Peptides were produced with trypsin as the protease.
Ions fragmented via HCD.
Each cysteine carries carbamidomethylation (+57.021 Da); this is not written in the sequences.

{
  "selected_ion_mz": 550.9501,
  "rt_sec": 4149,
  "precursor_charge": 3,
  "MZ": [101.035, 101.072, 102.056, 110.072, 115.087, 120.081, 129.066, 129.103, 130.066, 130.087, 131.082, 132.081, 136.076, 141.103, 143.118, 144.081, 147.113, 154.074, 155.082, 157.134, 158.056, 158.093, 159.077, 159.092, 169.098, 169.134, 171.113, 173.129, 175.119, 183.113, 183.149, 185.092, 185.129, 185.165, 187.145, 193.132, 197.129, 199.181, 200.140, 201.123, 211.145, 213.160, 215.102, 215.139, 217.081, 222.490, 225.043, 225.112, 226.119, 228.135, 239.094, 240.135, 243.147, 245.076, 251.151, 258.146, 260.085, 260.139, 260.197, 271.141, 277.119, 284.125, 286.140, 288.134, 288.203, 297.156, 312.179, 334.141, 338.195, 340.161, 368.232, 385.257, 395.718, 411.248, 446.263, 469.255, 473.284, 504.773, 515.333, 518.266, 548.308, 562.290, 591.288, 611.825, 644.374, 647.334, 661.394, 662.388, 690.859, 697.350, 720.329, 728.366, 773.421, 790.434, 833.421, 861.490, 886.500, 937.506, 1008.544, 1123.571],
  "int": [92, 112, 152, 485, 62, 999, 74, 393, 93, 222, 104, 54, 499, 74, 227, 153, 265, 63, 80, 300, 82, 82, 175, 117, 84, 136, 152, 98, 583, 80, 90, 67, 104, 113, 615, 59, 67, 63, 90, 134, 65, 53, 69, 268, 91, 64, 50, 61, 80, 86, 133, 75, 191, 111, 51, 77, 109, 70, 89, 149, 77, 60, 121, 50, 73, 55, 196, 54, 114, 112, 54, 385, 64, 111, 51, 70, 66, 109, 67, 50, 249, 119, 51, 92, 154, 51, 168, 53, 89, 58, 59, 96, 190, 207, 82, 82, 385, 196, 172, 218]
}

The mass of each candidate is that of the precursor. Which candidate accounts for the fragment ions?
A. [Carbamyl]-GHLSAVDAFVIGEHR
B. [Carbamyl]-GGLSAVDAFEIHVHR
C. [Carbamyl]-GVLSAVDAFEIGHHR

[Carbamyl]-GGLSAVDAFEIHVHR, choice B.

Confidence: firm, 99%
Fragment assignments:
m/z 101.035: b1
m/z 102.056: imm E
m/z 110.072: imm H
m/z 120.081: imm F
m/z 158.056: b2
m/z 158.093: y1-NH3
m/z 175.119: y1
m/z 240.135: int GLS-H2O
m/z 243.147: a3
m/z 258.146: int GLS
m/z 271.141: b3
m/z 286.140: int AVD
m/z 312.179: y2
m/z 334.141: int DAF
m/z 340.161: b4-H2O
m/z 395.718: y6²⁺
m/z 411.248: y3
m/z 469.255: y7²⁺
m/z 504.773: y8²⁺
m/z 548.308: y4
m/z 562.290: y9²⁺
m/z 611.825: y10²⁺
m/z 644.374: y5-NH3
m/z 647.334: y11²⁺
m/z 661.394: y5
m/z 690.859: y12²⁺
m/z 773.421: y6-NH3
m/z 790.434: y6
m/z 937.506: y7
m/z 1008.544: y8
m/z 1123.571: y9